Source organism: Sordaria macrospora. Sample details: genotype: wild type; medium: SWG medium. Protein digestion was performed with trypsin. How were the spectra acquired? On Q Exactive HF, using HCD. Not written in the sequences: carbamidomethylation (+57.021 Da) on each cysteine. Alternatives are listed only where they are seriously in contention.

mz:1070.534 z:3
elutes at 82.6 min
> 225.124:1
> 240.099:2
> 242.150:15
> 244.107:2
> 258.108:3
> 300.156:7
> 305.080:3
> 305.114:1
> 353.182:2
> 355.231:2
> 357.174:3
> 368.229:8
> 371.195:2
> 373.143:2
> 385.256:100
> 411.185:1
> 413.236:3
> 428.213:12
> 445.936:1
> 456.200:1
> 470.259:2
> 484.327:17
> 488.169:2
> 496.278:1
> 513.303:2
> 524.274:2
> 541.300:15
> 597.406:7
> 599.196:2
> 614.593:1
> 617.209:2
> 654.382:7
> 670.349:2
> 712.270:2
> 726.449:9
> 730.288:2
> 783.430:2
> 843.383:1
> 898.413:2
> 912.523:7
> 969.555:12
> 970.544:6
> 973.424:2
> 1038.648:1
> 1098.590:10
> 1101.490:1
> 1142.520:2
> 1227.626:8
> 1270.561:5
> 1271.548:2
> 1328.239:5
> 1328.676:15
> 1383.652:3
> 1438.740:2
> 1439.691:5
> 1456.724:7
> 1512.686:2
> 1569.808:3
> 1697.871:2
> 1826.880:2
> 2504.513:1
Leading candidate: ADIQLLEDDEQIEQLQTEEGWELVPLR
ID confidence: 99%
Elemental formula: C140H221N35O51
Cleavages seen: 20 of 26
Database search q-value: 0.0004
Protein: Importin N-terminal domain-containing protein (SMACR_03526, A0A8S9A677)
Species: Sordaria macrospora
Residues the ladder does not order: A1-I3, D8-E10, P25-R27
Peak identities: [(385.256, "y3"), (484.327, "y4"), (597.406, "y5"), (726.449, "y6"), (912.523, "y7"), (969.555, "y8"), (1098.590, "y9"), (1227.626, "y10"), (1328.676, "y11"), (1456.724, "y12"), (1569.808, "y13"), (1697.871, "y14"), (300.156, "b3"), (428.213, "b4"), (541.300, "b5"), (654.382, "b6"), (783.430, "b7"), (1142.520, "b10"), (1270.561, "b11"), (1383.652, "b12"), (1512.686, "b13"), (368.229, "y3-NH3"), (1438.740, "y12-H2O"), (1439.691, "y12-NH3"), (411.185, "b4-NH3"), (524.274, "b5-NH3"), (513.303, "a5"), (240.099, "int. EQ-H2O"), (242.150, "int. IQ"), (244.107, "int. GW"), (258.108, "int. EQ"), (353.182, "int. EQI-H2O"), (355.231, "int. IQL"), (357.174, "int. DIQ"), (371.195, "int. EQI"), (470.259, "int. DIQL")]